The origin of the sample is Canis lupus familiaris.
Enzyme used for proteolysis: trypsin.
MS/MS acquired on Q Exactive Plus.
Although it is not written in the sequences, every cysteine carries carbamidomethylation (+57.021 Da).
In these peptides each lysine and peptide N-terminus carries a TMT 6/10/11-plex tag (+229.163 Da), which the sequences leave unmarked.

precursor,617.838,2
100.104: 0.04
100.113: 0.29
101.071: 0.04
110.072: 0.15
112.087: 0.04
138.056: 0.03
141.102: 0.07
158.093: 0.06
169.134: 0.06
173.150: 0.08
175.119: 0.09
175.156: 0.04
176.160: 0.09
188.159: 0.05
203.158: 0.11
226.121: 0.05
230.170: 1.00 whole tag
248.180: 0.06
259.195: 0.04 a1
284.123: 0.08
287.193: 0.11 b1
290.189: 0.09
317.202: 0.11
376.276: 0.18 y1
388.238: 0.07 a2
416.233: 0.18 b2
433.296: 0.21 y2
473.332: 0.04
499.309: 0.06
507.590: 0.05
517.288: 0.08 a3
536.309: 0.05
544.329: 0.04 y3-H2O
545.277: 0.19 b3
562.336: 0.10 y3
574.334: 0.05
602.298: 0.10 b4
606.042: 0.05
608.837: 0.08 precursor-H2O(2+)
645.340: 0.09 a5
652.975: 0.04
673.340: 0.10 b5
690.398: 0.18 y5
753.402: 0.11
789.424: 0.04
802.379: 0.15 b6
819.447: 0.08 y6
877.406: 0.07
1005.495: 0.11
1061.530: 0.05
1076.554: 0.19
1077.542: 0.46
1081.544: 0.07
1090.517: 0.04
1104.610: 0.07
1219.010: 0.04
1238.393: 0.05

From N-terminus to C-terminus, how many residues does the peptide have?
Peptide length = 8 residues.

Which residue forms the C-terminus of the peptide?
Lysine (K)

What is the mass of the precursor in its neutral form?
1233.661 Da [(m/z − 1.00728) × 2].

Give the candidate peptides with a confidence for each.
GEEGAQ[Deamidated]GK
Probability: 99%
Other contenders: n/a

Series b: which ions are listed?
b1, b2, b3, b4, b5 and b6.